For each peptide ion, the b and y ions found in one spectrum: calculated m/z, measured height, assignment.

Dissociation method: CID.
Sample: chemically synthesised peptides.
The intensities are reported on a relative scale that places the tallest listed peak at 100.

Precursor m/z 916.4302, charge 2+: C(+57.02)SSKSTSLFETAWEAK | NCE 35
335.102, 10 "b(3)"
347.193, 7 "y(3)"
463.197, 12 "b(4)"
491.237, 3 "y(8)^2"
533.272, 38 "y(4)"
547.779, 2 "y(9)^2"
550.229, 8 "b(5)"
564.255, 2 "b(10)^2"
591.295, 1 "y(10)^2"
604.309, 26 "y(5)"
651.277, 13 "b(6)"
685.335, 11 "y(12)^2"
705.357, 39 "y(6)"
738.309, 20 "b(7)"
743.338, 8 "b(13)^2"
749.383, 24 "y(13)^2"
792.899, 31 "y(14)^2"
807.859, 16 "b(14)^2"
834.399, 62 "y(7)"
836.415, 15 "y(15)^2"
843.377, 69 "b(15)^2"
851.393, 55 "b(8)"
981.468, 70 "y(8)"
998.461, 20 "b(9)"
1094.552, 27 "y(9)"
1127.504, 49 "b(10)"
1181.584, 59 "y(10)"
1228.551, 14 "b(11)"
1282.631, 59 "y(11)"
1299.589, 36 "b(12)"
1369.663, 100 "y(12)"
1485.668, 14 "b(13)"
1497.758, 5 "y(13)"
1584.790, 7 "y(14)"
1614.710, 26 "b(14)"
1685.748, 18 "b(15)"

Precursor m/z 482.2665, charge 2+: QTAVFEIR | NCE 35
175.119, 5 "y(1)"
230.114, 5 "b(2)"
288.203, 18 "y(2)"
301.151, 2 "b(3)"
332.195, 2 "y(5)^2"
367.713, 2 "y(6)^2"
400.219, 4 "b(4)"
417.246, 26 "y(3)"
418.237, 3 "y(7)^2"
547.287, 1 "b(5)"
564.314, 100 "y(4)"
663.382, 9 "y(5)"
676.330, 3 "b(6)"
734.420, 12 "y(6)"
789.414, 1 "b(7)"
835.467, 1 "y(7)"

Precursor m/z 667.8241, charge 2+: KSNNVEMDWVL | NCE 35
216.134, 1 "b(2)"
231.170, 4 "y(2)"
272.148, 1 "b(5)^2"
330.177, 1 "b(3)"
402.189, 1 "b(7)^2"
417.250, 1 "y(3)"
444.220, 1 "b(4)"
459.703, 1 "b(8)^2"
532.277, 5 "y(4)"
543.289, 18 "b(5)"
552.743, 29 "b(9)^2"
602.277, 100 "b(10)^2"
672.331, 1 "b(6)"
792.360, 6 "y(6)"
803.372, 6 "b(7)"
891.428, 1 "y(7)"
918.399, 6 "b(8)"
1005.471, 1 "y(8)"
1104.478, 26 "b(9)"
1119.514, 1 "y(9)"
1203.546, 3 "b(10)"
1206.546, 1 "y(10)"

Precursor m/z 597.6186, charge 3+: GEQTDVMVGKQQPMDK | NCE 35
187.071, 6 "b(2)"
262.140, 1 "y(2)"
309.649, 1 "y(5)^2"
315.130, 3 "b(3)"
373.679, 1 "y(6)^2"
393.180, 1 "y(3)"
416.178, 2 "b(4)"
437.726, 1 "y(7)^2"
466.237, 6 "y(8)^2"
490.233, 2 "y(4)"
515.771, 3 "y(9)^2"
523.253, 1 "b(10)^2"
531.205, 1 "b(5)"
581.291, 5 "y(10)^2"
587.282, 2 "b(11)^2"
618.292, 1 "y(5)"
630.273, 1 "b(6)"
630.826, 6 "y(11)^2"
651.311, 1 "b(12)^2"
688.339, 12 "y(12)^2"
699.838, 1 "b(13)^2"
738.863, 49 "y(13)^2"
746.350, 1 "y(6)"
761.313, 1 "b(7)"
802.892, 100 "y(14)^2"
822.871, 1 "b(15)^2"
860.382, 2 "b(8)"
874.445, 1 "y(7)"
917.403, 1 "b(9)"
931.467, 1 "y(8)"
1030.535, 1 "y(9)"
1045.498, 1 "b(10)"
1173.557, 1 "b(11)"
1301.615, 1 "b(12)"

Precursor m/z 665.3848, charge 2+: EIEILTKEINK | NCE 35
243.134, 15 "b(2)"
261.156, 15 "y(2)"
316.192, 1 "y(5)^2"
366.716, 1 "y(6)^2"
372.177, 26 "b(3)"
374.240, 13 "y(3)"
414.247, 1 "b(7)^2"
423.258, 5 "y(7)^2"
479.800, 20 "y(8)^2"
485.261, 26 "b(4)"
503.282, 26 "y(4)"
535.311, 17 "b(9)^2"
544.322, 46 "y(9)^2"
592.332, 2 "b(10)^2"
598.345, 10 "b(5)"
600.864, 24 "y(10)^2"
631.377, 25 "y(5)"
699.392, 10 "b(6)"
732.425, 87 "y(6)"
827.487, 16 "b(7)"
845.509, 100 "y(7)"
956.530, 16 "b(8)"
958.593, 43 "y(8)"
1069.614, 23 "b(9)"
1087.636, 36 "y(9)"
1183.657, 14 "b(10)"
1200.720, 2 "y(10)"

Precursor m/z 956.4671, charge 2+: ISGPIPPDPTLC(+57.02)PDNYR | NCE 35
338.182, 1 "y(2)"
355.198, 3 "b(4)"
452.225, 3 "y(3)"
468.282, 7 "b(5)"
519.737, 1 "y(8)^2"
565.334, 1 "b(6)"
567.252, 1 "y(4)"
568.264, 1 "y(9)^2"
662.387, 1 "b(7)"
664.305, 9 "y(5)"
674.304, 1 "y(11)^2"
722.830, 100 "y(12)^2"
777.414, 10 "b(8)"
779.372, 1 "y(13)^2"
824.336, 10 "y(6)"
827.898, 2 "y(14)^2"
856.409, 17 "y(15)^2"
874.467, 1 "b(9)"
899.925, 2 "y(16)^2"
937.420, 2 "y(7)"
975.515, 1 "b(10)"
1038.467, 1 "y(8)"
1088.599, 6 "b(11)"
1135.520, 21 "y(9)"
1248.629, 6 "b(12)"
1250.547, 2 "y(10)"
1345.682, 1 "b(13)"
1347.600, 5 "y(11)"
1444.653, 41 "y(12)"
1460.709, 1 "b(14)"
1557.737, 1 "y(13)"
1574.752, 1 "b(15)"
1711.811, 1 "y(15)"
1737.815, 1 "b(16)"

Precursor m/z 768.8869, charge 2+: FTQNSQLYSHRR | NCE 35
249.123, 6 "b(2)"
331.220, 7 "y(2)"
377.182, 5 "b(3)"
416.233, 3 "y(6)^2"
468.279, 13 "y(3)"
480.262, 8 "y(7)^2"
491.225, 11 "b(4)"
523.778, 27 "y(8)^2"
555.311, 23 "y(4)"
578.257, 12 "b(5)"
580.800, 26 "y(9)^2"
603.781, 2 "b(10)^2"
644.829, 29 "y(10)^2"
681.831, 25 "b(11)^2"
695.353, 25 "y(11)^2"
706.315, 10 "b(6)"
718.374, 21 "y(5)"
819.400, 7 "b(7)"
831.458, 11 "y(6)"
959.517, 8 "y(7)"
982.463, 8 "b(8)"
1046.549, 4 "y(8)"
1069.495, 4 "b(9)"
1160.592, 2 "y(9)"
1206.554, 14 "b(10)"
1288.651, 1 "y(10)"
1362.655, 100 "b(11)"